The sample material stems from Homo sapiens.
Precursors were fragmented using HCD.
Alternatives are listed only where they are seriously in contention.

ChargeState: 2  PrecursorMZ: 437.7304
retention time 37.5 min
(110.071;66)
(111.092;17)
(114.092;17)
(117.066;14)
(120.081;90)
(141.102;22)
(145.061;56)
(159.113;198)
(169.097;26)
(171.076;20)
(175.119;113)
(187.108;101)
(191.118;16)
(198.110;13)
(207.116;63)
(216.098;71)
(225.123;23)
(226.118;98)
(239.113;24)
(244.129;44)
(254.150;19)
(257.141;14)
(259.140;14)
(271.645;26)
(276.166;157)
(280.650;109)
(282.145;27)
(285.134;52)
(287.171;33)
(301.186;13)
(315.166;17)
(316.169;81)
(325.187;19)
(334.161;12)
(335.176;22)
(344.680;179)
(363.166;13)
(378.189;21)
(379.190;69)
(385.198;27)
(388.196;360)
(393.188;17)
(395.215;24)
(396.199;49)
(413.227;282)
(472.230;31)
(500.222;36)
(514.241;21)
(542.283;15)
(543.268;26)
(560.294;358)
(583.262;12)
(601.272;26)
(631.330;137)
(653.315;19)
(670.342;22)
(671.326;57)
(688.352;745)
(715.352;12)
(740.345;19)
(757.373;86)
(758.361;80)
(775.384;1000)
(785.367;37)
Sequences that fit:
1) VSGAFHTR: 0.99
Modified residues: none
Elemental formula: C38H59N13O11
Monoisotopic mass: 873.4457 Da
Precursor error: +0.6 ppm
Intensity explained: 89%
Observed mass: 873.446 Da
Stretches of unproven order: none
Annotated peaks: 110.071 = imm. H, 117.066 = internal SG-CO, 120.081 = imm. F, 145.061 = internal SG, 159.113 = a2, 169.097 = b2-H2O, 175.119 = y1, 187.108 = b2, 216.098 = internal SGA, 226.118 = b3-H2O, 239.113 = internal HT, 244.129 = b3, 257.141 = internal FH-CO, 259.140 = y2-NH3, 271.645 = y4-H2O++, 276.166 = y2, 280.650 = y4++, 285.134 = internal FH, 287.171 = a4, 315.166 = b4, 316.169 = y5++, 344.680 = y6++, 363.166 = internal SGAF, 379.190 = y7-H2O++, 388.196 = y7++, 395.215 = y3-H2O, 396.199 = y3-NH3, 413.227 = y3, 542.283 = y4-H2O, 543.268 = y4-NH3, 560.294 = y4, 631.330 = y5, 670.342 = y6-H2O, 671.326 = y6-NH3, 688.352 = y6, 757.373 = y7-H2O, 758.361 = y7-NH3, 775.384 = y7